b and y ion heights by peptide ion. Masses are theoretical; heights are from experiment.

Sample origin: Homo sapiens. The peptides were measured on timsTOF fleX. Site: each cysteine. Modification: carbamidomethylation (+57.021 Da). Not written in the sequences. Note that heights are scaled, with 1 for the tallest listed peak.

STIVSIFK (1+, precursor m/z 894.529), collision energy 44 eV
294.181 = 0.82 "y2"
407.265 = 1.00 "y3"
488.271 = 0.38 "b5"
494.297 = 0.76 "y4"
593.366 = 0.60 "y5"
601.356 = 0.28 "b6"

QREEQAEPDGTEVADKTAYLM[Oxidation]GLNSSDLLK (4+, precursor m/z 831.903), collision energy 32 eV
260.197 = 0.38 "y2"
388.711 = 0.31 "y7++"
436.199 = 0.35 "b7++"
488.308 = 0.37 "y4"
543.252 = 0.29 "b4"
547.282 = 0.32 "y10++"
570.749 = 0.30 "b10++"
621.273 = 0.48 "b11++"
662.372 = 0.24 "y6"
671.311 = 0.33 "b5"
685.355 = 0.44 "y12++"
685.795 = 0.54 "b12++"
735.329 = 0.39 "b13++"
742.348 = 0.35 "b6"
770.847 = 0.39 "b14++"
776.415 = 0.18 "y7"
871.390 = 0.64 "b7"
889.499 = 0.05 "y8"
892.408 = 0.36 "b16++"
928.477 = 0.42 "y17++"
946.520 = 0.46 "y9"
978.011 = 0.23 "y18++"
978.451 = 0.42 "b18++"
1042.533 = 0.22 "y19++"
1059.982 = 1.00 "b19++"
1083.470 = 0.35 "b9"
1093.057 = 0.22 "y20++"
1093.556 = 0.31 "y10"
1190.042 = 0.11 "b21++"
1227.607 = 0.39 "y23++"

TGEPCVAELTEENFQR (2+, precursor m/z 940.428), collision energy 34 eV
545.202 = 1.00 "b5"
564.289 = 0.89 "y4"
644.271 = 0.67 "b6"
693.331 = 0.66 "y5"
715.308 = 0.24 "b7"
822.374 = 0.54 "y6"
844.351 = 0.55 "b8"
923.422 = 0.49 "y7"
957.435 = 0.28 "b9"
1036.506 = 0.43 "y8"
1165.548 = 0.73 "y9"
1187.525 = 0.23 "b11"
1236.585 = 0.28 "y10"

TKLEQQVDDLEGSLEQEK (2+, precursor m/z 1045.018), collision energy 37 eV
646.341 = 0.36 "y5"
733.373 = 0.88 "y6"
919.437 = 1.00 "y8"
942.489 = 0.65 "b8"
1032.521 = 0.86 "y9"
1299.643 = 0.80 "b11"

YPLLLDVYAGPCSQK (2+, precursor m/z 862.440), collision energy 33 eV
374.207 = 0.60 "b3"
487.292 = 1.00 "b4"
600.376 = 0.66 "b5"
619.287 = 0.53 "y5"
676.308 = 0.75 "y6"
715.403 = 0.57 "b6"
747.345 = 0.42 "y7"
814.471 = 0.80 "b7"
910.409 = 0.49 "y8"
977.534 = 0.55 "b8"
1009.477 = 0.85 "y9"
1048.571 = 0.22 "b9"
1105.593 = 0.46 "b10"
1124.504 = 0.55 "y10"
1237.588 = 0.92 "y11"

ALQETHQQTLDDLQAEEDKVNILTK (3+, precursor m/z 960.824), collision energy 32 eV
474.329 = 1.00 "y4"
588.372 = 0.43 "y5"
680.336 = 0.51 "b6"
687.440 = 0.57 "y6"
975.956 = 0.21 "b17++"
1037.501 = 0.24 "b9"